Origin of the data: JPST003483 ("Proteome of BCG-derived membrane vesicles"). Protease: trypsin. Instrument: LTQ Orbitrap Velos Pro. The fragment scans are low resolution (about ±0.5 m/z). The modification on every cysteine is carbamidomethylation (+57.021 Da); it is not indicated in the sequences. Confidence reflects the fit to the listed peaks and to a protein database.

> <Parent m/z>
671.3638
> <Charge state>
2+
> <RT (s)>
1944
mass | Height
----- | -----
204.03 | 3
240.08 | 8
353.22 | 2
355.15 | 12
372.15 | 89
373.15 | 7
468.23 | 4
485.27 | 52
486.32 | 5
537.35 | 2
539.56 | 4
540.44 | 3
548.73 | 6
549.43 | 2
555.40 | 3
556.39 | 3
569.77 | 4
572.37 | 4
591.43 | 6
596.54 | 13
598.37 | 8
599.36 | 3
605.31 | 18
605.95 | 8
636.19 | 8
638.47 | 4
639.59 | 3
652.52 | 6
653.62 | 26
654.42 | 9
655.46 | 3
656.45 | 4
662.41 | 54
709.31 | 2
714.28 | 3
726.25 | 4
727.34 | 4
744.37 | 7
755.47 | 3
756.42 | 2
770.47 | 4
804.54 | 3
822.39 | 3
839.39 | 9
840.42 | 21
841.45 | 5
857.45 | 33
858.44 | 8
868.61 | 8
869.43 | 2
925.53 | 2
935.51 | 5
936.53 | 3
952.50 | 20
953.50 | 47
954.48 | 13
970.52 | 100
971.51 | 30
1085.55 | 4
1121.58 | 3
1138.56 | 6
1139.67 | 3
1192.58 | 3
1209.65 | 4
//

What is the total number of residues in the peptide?
Residues: 12.

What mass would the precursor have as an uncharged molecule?
1340.713 Da; that is (m/z − 1.00728) times 2.

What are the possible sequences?
QKWETALLPAAN (firm)

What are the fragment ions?
y2 204.03
y4 372.15
y5 485.27
y6 598.37
y8 770.47
y10 1085.55
b4 572.37
b6 744.37
b7 857.45
b8 970.52
b10 1138.56
b11 1209.65
b11²⁺ 605.31
y4-NH3 355.15
y5-NH3 468.23
b2-NH3 240.08
b4-NH3 555.40
b6-NH3 727.34
b7-H2O 839.39
b7-NH3 840.42
b8-H2O 952.50
b8-NH3 953.50
b10-NH3 1121.58
b11-NH3 1192.58
b11-H2O²⁺ 596.54
precursor-H2O²⁺ 662.41
y4 isotope 373.15
y5 isotope 486.32
y6 isotope 599.36
b7-NH3 isotope 841.45
b7 isotope 858.44
b8-NH3 isotope 954.48
b8 isotope 971.51
b10 isotope 1139.67

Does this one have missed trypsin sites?
It contains 1, located after K2.